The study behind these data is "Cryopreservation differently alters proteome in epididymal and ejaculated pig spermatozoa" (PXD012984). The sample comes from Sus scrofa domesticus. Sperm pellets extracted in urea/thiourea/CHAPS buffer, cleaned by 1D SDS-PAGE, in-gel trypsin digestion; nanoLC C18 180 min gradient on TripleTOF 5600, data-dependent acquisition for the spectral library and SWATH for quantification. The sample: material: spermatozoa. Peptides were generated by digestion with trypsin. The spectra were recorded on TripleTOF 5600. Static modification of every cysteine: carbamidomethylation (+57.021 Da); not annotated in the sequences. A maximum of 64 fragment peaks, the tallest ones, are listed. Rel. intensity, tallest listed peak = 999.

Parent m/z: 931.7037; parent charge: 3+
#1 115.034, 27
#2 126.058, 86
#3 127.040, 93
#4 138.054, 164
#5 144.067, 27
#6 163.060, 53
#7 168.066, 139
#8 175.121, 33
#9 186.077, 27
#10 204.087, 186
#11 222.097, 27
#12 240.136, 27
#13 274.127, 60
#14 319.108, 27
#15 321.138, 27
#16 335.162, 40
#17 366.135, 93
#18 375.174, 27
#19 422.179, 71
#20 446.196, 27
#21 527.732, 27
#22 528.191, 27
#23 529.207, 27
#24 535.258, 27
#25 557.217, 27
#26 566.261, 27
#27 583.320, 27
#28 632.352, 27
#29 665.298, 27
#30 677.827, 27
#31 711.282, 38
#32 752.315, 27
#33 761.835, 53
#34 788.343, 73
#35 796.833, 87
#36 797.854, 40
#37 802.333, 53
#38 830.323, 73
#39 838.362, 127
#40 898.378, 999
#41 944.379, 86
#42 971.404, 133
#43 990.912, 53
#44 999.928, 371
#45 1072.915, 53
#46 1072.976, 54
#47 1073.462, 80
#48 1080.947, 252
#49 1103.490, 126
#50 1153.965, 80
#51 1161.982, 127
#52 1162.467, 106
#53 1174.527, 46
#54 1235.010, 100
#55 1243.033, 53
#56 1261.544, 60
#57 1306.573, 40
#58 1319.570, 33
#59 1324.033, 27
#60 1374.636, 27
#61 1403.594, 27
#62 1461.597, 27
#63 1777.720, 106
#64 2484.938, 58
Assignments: [(138.054, "oxonium HexNAc fragment"), (144.067, "oxonium HexNAc fragment"), (168.066, "oxonium HexNAc-2H2O"), (175.121, "y1"), (186.077, "oxonium HexNAc-H2O"), (204.087, "oxonium HexNAc"), (274.127, "b2"), (319.108, "internal CSA"), (366.135, "oxonium HexHexNAc"), (375.174, "b3"), (422.179, "y3"), (528.191, "oxonium Hex2HexNAc"), (535.258, "y4"), (796.833, "Y0^2"), (830.323, "b7"), (898.378, "Y1^2"), (944.379, "b8"), (971.404, "Y1+Fuc^2"), (999.928, "Y2^2"), (1080.947, "Y3^2"), (1161.982, "Y4^2"), (1319.570, "y11"), (1461.597, "y12-H2O")]
Candidate peptides: {"LCTCSAHNN(+1200.43)ISCR": "very likely"}
Modified residues: an N-glycan of composition HexNAc2Hex4Fuc1 on N9 | Molecular formula: C106H177N25O56S3 | Error: -1.4 ppm | Matched intensity: 59% | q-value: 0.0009 | Precursor neutral mass: 2792.089 Da